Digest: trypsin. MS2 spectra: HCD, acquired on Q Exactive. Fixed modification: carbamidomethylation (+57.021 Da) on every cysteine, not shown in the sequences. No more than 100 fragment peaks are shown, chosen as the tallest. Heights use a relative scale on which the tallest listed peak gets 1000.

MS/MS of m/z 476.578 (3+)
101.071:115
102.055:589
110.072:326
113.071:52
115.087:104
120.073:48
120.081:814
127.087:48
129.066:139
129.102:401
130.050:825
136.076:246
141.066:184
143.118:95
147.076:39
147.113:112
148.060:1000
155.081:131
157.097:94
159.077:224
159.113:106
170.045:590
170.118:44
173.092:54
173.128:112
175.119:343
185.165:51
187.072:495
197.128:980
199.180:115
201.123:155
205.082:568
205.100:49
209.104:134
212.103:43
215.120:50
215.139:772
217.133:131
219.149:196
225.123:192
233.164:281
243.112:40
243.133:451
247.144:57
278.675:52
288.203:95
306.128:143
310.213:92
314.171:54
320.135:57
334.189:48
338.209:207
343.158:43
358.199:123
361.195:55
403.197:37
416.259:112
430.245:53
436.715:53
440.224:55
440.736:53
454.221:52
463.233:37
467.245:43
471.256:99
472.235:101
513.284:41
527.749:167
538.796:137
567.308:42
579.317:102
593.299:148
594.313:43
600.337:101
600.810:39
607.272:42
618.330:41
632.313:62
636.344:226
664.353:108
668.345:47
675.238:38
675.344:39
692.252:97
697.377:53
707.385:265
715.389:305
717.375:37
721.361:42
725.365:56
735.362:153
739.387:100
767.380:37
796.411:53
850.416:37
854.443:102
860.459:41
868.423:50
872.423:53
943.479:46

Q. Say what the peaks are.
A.
148.06,y(1)
130.05,y(1)-H2O
120.08,Imm-F
215.14,a(2)
102.06,a(1)
205.08,y(2)
187.07,y(2)-H2O
243.13,b(2)
110.07,Imm-H
159.08,int TG
338.21,b(3)-H2O
225.12,b(2)-H2O
141.07,int TG-H2O
527.75,y(10)-H2O++
735.36,y(7)
593.30,y(11)++
306.13,y(3)
209.10,int AH
155.08,int GP
472.24,y(9)++
632.31,b(12)-NH3++
314.17,int LEA
872.42,y(8)
430.25,int KGPF
436.72,y(8)++
127.09,int GP-CO
467.25,b(4)-H2O
607.27,y(6)
860.46,b(8)-H2O
675.34,b(6)-H2O
403.20,int GPFT
463.23,y(9)-H2O++

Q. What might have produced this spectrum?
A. EILEAHKGPFTGE
Certainty: firm
Lower-ranked matches: nothing close

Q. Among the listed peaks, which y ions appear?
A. y1, y2, y3, y6, y7, y8, y9 and y11.